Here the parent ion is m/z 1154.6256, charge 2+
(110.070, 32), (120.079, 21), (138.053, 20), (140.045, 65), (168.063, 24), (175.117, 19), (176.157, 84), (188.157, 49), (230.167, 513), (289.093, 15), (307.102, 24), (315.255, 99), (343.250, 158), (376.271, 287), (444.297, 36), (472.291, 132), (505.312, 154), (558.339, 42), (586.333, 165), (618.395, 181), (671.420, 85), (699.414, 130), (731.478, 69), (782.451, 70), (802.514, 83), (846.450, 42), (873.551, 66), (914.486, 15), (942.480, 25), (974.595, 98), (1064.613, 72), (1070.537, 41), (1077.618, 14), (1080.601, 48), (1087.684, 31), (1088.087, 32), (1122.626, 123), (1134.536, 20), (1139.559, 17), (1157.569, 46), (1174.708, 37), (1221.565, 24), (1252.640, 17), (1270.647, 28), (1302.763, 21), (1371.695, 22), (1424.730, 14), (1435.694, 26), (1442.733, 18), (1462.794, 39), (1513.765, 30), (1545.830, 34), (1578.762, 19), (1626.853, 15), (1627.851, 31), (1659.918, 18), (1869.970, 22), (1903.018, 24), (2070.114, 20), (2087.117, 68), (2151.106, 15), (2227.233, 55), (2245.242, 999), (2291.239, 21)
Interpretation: (+229.16)-IENLM(+15.99)C(+57.02)QSITAAIIEK(+229.16) [0.99]
Chemical formula: C94[13C]8H176N22[15N]2O31S2
Theoretical neutral mass: 2307.2584 Da
Precursor mass error: -9.4 ppm
Intensity explained: 61%
Bonds covered: 15 of 15
Residues the ladder does not order: none
Ion assignments:
(110.070, 32) (unassigned), (120.079, 21) (unassigned), (138.053, 20) (unassigned), (140.045, 65) (unassigned), (168.063, 24) (unassigned), (175.117, 19) (unassigned), (176.157, 84) (unassigned), (188.157, 49) (unassigned), (230.167, 513) (intact tag), (289.093, 15) (unassigned), (307.102, 24) (unassigned), (315.255, 99) (a1+), (343.250, 158) (b1+), (376.271, 287) (y1+), (444.297, 36) (a2+), (472.291, 132) (b2+), (505.312, 154) (y2+), (558.339, 42) (a3+), (586.333, 165) (b3+), (618.395, 181) (y3+), (671.420, 85) (a4+), (699.414, 130) (b4+), (731.478, 69) (y4+), (782.451, 70) (b5-CH4SO+), (802.514, 83) (y5+), (846.450, 42) (b5+), (873.551, 66) (y6+), (914.486, 15) (unassigned), (942.480, 25) (b6-CH4SO+), (974.595, 98) (y7+), (1064.613, 72) (unassigned), (1070.537, 41) (b7-CH4SO+), (1077.618, 14) (unassigned), (1080.601, 48) (unassigned), (1087.684, 31) (y8+), (1088.087, 32) (unassigned), (1122.626, 123) (precursor-CH4SO++), (1134.536, 20) (b7+), (1139.559, 17) (unassigned), (1157.569, 46) (b8-CH4SO+), (1174.708, 37) (y9+), (1221.565, 24) (b8+), (1252.640, 17) (unassigned), (1270.647, 28) (b9-CH4SO+), (1302.763, 21) (y10+), (1371.695, 22) (b10-CH4SO+), (1424.730, 14) (unassigned), (1435.694, 26) (b10+), (1442.733, 18) (b11-CH4SO+), (1462.794, 39) (y11+), (1513.765, 30) (b12-CH4SO+), (1545.830, 34) (y12-CH4SO+), (1578.762, 19) (unassigned), (1626.853, 15) (b13-CH4SO+), (1627.851, 31) (unassigned), (1659.918, 18) (unassigned), (1869.970, 22) (unassigned), (1903.018, 24) (unassigned), (2070.114, 20) (unassigned), (2087.117, 68) (unassigned), (2151.106, 15) (unassigned), (2227.233, 55) (unassigned), (2245.242, 999) (unassigned), (2291.239, 21) (unassigned)

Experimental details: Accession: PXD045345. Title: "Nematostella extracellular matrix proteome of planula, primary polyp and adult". Species sampled: Nematostella vectensis. Sample conditions: material: decellularized mesoglea (extracellular matrix). Protein digestion was performed with trypsin. Acquisition instrument: Q Exactive.